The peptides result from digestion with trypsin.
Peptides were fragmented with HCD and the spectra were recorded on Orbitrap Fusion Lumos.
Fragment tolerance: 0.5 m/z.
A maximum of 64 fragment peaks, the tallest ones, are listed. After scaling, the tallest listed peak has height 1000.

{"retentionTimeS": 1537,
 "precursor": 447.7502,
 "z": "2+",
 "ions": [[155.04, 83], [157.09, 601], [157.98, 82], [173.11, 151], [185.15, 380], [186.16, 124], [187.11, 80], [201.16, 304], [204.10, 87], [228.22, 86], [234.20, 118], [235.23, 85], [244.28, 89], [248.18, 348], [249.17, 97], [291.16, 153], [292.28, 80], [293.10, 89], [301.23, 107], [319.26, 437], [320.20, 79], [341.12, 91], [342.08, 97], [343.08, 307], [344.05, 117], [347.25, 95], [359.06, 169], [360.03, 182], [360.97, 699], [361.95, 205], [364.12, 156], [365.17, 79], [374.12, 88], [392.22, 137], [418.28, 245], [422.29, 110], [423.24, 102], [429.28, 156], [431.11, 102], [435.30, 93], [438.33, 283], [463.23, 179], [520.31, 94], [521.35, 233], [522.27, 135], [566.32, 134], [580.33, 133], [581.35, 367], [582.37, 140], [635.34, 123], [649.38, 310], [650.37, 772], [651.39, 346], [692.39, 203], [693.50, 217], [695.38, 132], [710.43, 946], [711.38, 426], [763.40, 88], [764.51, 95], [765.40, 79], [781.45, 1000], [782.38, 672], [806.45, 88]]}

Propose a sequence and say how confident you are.
#1 LAEYVATK (prob. 99%)

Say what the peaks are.
ion	m/z
a2+	157.09
b2+	185.15
y2+	248.18
y5++	291.16
y3-H2O+	301.23
y3+	319.26
y4+	418.28
y5+	581.35
y5+ isotope	582.37
y6-H2O+	692.39
y6+	710.43
y6+ isotope	711.38
y7-H2O+	763.40
y7+	781.45

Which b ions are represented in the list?
b2.

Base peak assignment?
The ion y7+ accounts for m/z 781.45: the last 7 residues (AEYVATK), charge 1+.

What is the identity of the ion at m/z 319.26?
The signal at m/z 319.26 corresponds to y3+, namely the last 3 residues (ATK), charge 1+.

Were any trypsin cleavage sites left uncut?
No site was missed.